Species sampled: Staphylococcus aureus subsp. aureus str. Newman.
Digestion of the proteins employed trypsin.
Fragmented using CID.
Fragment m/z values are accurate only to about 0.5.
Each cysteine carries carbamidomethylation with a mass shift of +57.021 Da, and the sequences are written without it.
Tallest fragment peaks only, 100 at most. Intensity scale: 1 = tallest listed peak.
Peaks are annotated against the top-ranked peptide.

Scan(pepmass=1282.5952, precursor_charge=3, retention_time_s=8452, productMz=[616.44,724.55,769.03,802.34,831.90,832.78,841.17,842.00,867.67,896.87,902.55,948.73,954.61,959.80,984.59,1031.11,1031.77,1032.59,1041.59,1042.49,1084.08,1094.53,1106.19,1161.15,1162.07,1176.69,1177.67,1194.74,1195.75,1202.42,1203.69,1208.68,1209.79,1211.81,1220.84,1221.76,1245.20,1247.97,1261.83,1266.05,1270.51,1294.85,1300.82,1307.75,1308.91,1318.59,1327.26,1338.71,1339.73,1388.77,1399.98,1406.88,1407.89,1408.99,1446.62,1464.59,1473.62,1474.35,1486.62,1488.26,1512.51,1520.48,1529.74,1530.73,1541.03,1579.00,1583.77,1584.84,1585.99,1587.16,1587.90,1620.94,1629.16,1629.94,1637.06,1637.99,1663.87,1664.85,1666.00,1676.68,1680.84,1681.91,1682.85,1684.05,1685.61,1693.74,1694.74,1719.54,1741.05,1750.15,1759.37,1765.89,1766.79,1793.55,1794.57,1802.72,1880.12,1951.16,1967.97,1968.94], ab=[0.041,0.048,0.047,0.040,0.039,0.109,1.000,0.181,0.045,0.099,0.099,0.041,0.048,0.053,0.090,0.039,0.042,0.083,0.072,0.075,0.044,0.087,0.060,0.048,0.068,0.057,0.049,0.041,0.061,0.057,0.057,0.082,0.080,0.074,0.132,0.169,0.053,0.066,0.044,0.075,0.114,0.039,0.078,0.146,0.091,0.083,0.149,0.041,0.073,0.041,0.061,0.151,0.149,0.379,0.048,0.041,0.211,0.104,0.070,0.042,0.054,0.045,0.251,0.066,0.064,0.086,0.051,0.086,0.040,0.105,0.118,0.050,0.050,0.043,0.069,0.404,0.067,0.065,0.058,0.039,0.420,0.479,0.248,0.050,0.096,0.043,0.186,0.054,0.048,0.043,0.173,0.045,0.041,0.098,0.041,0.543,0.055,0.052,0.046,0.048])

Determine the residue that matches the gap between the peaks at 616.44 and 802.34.
The gap is 185.90, which matches tryptophan (W), residue mass 186.08.

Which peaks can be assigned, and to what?
616.44 y5, 802.34 y6, 1094.53 y8, 1208.68 y9, 1339.73 y10, 1486.62 y11, 1583.77 y12, 1680.84 y13, 841.17 y13²⁺, 1967.97 y16, 984.59 y16²⁺, 1041.59 y17²⁺, 1106.19 y18²⁺, 1220.84 y20²⁺, 1270.51 y21²⁺, 1587.16 y26²⁺, 902.55 b8, 1031.77 b9, 1194.74 b10, 1307.75 b11, 1406.88 b12, 1032.59 y17-H2O²⁺, 1176.69 b10-H2O, 1388.77 b12-H2O, 1308.91 b11+i, 1407.89 b12+i, 1681.91 y13+i, 1968.94 y16+i

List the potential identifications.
{"DKSELTDIEYIVTQENGTEPPFMNEYWNHFAK": 0.99}

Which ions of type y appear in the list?
y5, y6, y8, y9, y10, y11, y12, y13, y16, y17, y18, y20, y21 and y26.

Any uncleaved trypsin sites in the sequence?
Count: 1. Location: after K2.